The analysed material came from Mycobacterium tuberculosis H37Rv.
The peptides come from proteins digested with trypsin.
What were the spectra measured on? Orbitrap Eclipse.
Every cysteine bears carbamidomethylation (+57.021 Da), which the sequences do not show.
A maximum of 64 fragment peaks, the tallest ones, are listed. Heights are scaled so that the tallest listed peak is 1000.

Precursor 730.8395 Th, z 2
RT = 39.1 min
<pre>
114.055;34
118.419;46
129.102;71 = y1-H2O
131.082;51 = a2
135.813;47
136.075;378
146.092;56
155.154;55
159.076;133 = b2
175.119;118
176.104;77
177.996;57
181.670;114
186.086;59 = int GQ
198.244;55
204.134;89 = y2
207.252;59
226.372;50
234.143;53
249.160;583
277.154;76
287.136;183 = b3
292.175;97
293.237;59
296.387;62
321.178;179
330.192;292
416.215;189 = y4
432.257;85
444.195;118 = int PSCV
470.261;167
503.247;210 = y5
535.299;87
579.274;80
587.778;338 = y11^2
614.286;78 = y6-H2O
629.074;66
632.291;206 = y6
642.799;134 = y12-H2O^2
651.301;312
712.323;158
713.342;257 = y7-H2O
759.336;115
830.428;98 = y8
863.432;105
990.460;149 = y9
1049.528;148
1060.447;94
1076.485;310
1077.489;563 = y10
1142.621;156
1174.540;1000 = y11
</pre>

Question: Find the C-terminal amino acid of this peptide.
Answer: K = lysine.

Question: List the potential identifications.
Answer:
  TGQPSCVVESPDGK (very high, 99%)

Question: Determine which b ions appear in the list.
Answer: b2 and b3.